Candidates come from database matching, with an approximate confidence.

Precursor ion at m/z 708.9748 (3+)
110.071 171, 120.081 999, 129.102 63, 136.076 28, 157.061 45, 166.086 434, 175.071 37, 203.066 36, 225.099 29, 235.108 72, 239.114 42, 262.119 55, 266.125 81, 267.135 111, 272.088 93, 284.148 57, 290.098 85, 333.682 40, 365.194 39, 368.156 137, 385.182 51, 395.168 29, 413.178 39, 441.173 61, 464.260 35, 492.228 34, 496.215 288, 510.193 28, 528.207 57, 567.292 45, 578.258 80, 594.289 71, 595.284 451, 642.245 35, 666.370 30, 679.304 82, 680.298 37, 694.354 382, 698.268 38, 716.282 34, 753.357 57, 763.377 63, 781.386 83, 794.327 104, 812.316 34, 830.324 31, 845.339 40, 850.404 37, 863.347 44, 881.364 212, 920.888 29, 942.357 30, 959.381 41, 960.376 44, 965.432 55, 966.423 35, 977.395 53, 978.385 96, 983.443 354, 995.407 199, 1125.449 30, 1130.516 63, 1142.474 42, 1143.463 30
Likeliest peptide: TEHQVVSSDFNSDTHSSTF
ID confidence: firm
Formula: C89H129N25O36; Calculated mass: 2123.9032 Da; Intensity explained: 86%; Backbone bonds with an ion: 13 of 18; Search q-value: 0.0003; Taxon: Homo sapiens; Order not fixed by the main ion series: T1-H3, S8-D9, H15-S17
Assigned peaks: 166.09 y1, 267.14 y2, 578.26 y5, 679.30 y6, 794.33 y7, 881.36 y8, 995.41 y9, 1142.47 y10, 716.28 y13(2+), 368.16 b3, 496.22 b4, 595.28 b5, 694.35 b6, 781.39 b7, 983.44 b9, 492.23 b9(2+), 1130.52 b10, 863.35 y8-H2O, 977.40 y9-H2O, 978.39 y9-NH3, 1125.45 y10-NH3, 763.38 b7-H2O, 850.40 b8-H2O, 965.43 b9-H2O, 966.42 b9-NH3, 920.89 b17-H2O(2+), 567.29 a5, 157.06 int. SS-H2O, 175.07 int. SS, 203.07 int. SD, 225.10 int. HS, 239.11 int. TH, 262.12 int. FN, 266.13 int. HQ, 272.09 int. SSD-H2O, 290.10 int. SSD, 365.19 int. HQV, 395.17 int. EHQ, 413.18 int. THSS, 441.17 int. SDTH, 464.26 int. HQVV, 110.07 H immonium, 120.08 F immonium

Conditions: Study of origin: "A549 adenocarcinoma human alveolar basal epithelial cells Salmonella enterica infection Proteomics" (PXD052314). The study covers Escherichia coli and Homo sapiens. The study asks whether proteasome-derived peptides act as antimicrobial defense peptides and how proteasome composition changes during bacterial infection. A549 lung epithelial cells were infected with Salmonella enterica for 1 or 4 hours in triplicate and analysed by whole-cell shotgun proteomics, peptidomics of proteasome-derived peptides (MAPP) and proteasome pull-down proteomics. A549 cells infected with Salmonella enterica; MAPP proteasome-peptide isolation, proteasome pull-down and whole-cell extract; trypsin digestion for shotgun; label-free LC-MS/MS on Orbitrap Exploris 480. Conditions of this sample: strain: A549; material: cells. Prep note: protease digestion skipped. Data were collected with HCD fragmentation on Orbitrap Exploris 480.